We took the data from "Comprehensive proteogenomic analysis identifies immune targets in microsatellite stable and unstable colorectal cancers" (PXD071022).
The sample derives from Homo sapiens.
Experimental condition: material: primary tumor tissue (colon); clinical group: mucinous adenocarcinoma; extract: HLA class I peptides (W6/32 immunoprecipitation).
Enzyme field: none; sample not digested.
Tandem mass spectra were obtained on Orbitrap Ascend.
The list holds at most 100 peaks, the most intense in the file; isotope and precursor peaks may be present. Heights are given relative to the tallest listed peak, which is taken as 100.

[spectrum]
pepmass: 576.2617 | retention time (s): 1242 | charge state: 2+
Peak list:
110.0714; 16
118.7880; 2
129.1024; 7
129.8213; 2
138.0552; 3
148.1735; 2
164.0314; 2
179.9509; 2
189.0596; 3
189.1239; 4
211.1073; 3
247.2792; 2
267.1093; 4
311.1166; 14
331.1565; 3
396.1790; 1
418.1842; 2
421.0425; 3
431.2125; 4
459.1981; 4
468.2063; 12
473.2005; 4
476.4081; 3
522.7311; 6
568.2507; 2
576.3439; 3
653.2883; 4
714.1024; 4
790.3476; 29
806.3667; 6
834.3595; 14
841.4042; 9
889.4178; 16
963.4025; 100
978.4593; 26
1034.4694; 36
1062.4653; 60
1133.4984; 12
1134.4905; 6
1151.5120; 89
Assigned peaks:
189.1239 → y2
841.4042 → y7
978.4593 → y8
311.1166 → b2
568.2507 → b4
834.3595 → b6
963.4025 → b7
1062.4653 → b8
473.2005 → b7-H2O++
522.7311 → b8-H2O++
1034.4694 → a8
1151.5120 → precursor
267.1093 → internal EH
110.0714 → H immonium
Peptide call: (+42.01)-MHKEEHEVA
How sure: near certain, 99%
Competing matches: none found
Error: +1.0 ppm; Share of listed intensity explained: 73%; Bond coverage: 6 of 8; Measured neutral mass: 1150.509 Da